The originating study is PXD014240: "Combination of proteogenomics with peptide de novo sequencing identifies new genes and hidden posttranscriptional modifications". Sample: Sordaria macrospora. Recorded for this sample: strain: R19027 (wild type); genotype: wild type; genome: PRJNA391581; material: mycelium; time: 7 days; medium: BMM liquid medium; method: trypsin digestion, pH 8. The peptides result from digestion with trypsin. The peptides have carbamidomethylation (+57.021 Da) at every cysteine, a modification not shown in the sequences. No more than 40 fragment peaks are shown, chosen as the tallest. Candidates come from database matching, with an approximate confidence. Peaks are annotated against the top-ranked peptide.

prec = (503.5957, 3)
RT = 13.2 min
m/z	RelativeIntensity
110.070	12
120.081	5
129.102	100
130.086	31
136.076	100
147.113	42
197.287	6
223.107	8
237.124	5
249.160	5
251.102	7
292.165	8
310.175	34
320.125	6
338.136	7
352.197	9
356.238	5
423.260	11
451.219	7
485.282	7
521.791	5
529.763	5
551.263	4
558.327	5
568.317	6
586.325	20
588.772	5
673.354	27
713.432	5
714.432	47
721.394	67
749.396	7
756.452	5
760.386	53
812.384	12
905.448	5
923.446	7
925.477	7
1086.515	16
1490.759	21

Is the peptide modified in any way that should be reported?
No modification to report.

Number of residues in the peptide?
It has 12 residues.

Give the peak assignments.
* 129.102 = y1-H2O
* 130.086 = y1-NH3
* 136.076 = Imm-Y
* 147.113 = y1
* 223.107 = int YS-CO
* 251.102 = int YS
* 292.165 = y2-H2O
* 310.175 = y2
* 320.125 = int YSS-H2O
* 338.136 = int YSS
* 356.238 = b3
* 423.260 = y3
* 451.219 = int SSYI
* 485.282 = b4
* 568.317 = b5-H2O
* 586.325 = b5
* 673.354 = y5
* 721.394 = a6
* 749.396 = b6
* 760.386 = y6
* 905.448 = b8-H2O
* 923.446 = b8
* 1086.515 = b9

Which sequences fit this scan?
ARKETYSSYIYK
Posterior probability: 99%

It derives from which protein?
Histone H2B (SMACR_08323, A0A8S8ZNY3), residues 43 to 54; it is shared, with other genes numbering 1.

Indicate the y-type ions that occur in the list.
y1, y2, y3, y5 and y6.